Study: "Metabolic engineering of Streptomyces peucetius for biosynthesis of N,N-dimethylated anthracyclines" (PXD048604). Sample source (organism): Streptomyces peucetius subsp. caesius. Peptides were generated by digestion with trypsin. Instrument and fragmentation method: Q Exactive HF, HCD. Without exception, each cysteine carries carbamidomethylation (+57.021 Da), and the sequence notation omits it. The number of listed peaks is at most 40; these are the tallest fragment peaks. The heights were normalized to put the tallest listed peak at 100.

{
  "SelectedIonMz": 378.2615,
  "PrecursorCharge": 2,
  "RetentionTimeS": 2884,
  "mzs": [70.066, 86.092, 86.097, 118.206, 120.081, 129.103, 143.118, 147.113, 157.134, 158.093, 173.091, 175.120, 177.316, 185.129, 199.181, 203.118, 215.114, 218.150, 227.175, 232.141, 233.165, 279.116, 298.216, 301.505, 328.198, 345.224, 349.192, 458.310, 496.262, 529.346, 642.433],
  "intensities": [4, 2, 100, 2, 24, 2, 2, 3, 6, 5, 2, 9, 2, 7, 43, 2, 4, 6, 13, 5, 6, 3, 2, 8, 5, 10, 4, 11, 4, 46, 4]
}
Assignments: 86.10 (L/I immonium); 157.13 (internal LA-CO); 158.09 (y(1)-NH3); 175.12 (y(1)); 185.13 (internal LA); 199.18 (a(2)); 215.11 (y(2)-NH3); 227.18 (b(2)); 232.14 (y(2)); 298.22 (b(3)); 328.20 (y(3)-NH3); 345.22 (y(3)); 458.31 (y(4)); 529.35 (y(5)); 642.43 (y(6))
Ranking:
1. LLALLGR (confidence 0.90)
Elemental formula: C35H66N10O8
Calculated mass: 754.5065 Da
Bonds covered: 6 of 6
Residues whose order the peaks leave open: none